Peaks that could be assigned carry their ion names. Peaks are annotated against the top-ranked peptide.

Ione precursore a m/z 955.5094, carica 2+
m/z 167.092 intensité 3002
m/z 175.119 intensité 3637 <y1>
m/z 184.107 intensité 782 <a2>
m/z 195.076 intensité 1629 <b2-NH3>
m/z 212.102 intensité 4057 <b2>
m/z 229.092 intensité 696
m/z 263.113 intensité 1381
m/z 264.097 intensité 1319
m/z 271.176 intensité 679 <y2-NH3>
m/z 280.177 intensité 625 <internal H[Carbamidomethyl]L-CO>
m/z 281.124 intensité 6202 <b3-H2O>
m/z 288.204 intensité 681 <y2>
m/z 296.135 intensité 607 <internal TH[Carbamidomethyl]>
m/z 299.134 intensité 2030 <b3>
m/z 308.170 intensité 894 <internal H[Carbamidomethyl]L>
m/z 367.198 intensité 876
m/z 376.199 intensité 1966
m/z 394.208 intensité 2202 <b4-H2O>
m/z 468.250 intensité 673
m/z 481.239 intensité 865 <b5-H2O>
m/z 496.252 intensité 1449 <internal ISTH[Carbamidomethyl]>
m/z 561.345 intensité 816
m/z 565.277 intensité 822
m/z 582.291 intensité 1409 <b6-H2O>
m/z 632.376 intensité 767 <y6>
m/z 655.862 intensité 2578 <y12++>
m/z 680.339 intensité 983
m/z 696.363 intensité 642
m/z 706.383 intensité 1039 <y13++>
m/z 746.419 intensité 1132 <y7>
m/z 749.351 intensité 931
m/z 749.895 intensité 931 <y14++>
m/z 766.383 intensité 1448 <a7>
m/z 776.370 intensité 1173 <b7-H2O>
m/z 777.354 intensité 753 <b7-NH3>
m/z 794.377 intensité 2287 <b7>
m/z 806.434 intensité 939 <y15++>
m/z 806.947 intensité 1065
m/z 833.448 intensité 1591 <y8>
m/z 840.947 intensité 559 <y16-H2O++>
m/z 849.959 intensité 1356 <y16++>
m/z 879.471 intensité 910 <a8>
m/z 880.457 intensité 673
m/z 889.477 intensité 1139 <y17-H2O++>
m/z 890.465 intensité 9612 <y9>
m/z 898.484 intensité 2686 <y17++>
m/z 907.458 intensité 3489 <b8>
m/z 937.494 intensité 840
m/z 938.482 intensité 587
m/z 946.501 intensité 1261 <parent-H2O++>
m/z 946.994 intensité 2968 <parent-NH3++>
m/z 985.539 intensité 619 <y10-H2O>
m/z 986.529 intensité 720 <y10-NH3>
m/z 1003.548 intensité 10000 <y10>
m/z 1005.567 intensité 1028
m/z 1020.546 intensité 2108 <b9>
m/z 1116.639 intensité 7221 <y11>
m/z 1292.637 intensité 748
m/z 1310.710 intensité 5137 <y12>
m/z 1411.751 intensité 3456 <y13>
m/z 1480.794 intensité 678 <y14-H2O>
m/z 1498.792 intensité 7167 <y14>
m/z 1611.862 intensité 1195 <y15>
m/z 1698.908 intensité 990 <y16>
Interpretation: NPSISTH[Carbamidomethyl]LLGSNASSVIR
ID confidence: 90%
Next best: none close
Modified residues: carbamidomethylation on H7
Molecular formula: C80H136N26O28
Calculated monoisotopic mass: 1909.0017 Da
Mass error: +1.3 ppm
Matched intensity: 85%
Cleavages seen: 14 of 17
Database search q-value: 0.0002
Residues whose order the peaks leave open: A13-V16

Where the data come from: Organism: Escherichia coli. The proteins underwent trypsin digestion. The spectra come from Q Exactive, and fragmentation was by HCD.